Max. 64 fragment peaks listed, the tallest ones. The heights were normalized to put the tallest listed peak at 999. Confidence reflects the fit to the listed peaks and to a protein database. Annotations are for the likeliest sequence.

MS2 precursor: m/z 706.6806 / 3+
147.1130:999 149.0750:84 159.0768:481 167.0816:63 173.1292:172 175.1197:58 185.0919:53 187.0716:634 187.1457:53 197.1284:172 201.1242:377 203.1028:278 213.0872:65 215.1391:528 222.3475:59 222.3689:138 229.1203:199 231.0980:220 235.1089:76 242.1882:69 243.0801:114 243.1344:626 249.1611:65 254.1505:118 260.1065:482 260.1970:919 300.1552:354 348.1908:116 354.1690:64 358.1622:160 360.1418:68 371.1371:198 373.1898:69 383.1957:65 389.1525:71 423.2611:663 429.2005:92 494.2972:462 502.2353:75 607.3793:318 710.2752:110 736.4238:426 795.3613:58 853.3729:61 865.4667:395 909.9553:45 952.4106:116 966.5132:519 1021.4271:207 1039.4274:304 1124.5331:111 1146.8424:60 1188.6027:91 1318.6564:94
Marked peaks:
- 147.11: y1
- 260.20: y2
- 423.26: y3
- 494.30: y4
- 607.38: y5
- 736.42: y6
- 865.47: y7
- 966.51: y8
- 187.07: b2
- 300.16: b3
- 710.28: b6
- 952.41: b8
- 1039.43: b9
- 242.19: y2-18
- 1021.43: b9-18
- 159.08: a2
- 173.13: int. SL-28
- 187.15: int. LT-28
- 197.13: int. LT-18
- 201.12: int. SL
- 203.10: int. TE-28
- 213.09: int. TE-18
- 215.14: int. LT
- 229.12: int. DL
- 231.10: int. TE
- 235.11: int. AY
- 243.13: int. IE
- 260.11: int. MQ
- 348.19: int. LAY
- 360.14: int. TEE
- 373.19: int. MQI
- 502.24: int. MQIE
Putative peptide: ADLEMQIESLTEELAYLK with a sodium ion in place of a proton (+21.982 Da) (unlocalised) [90%]
From protein: Keratin, type I cytoskeletal 10 (KRT10, P13645)
Protein positions: 267-284
Measured neutral mass: 2117.020 Da

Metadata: Biological source: Sordaria macrospora. Experimental condition: material: mycelium, biotin affinity-enriched proteins; medium: Biomalt maize medium. Digestion of the proteins employed trypsin. Instrument: Q Exactive HF. Note that fragments of known charge are reported as if singly charged.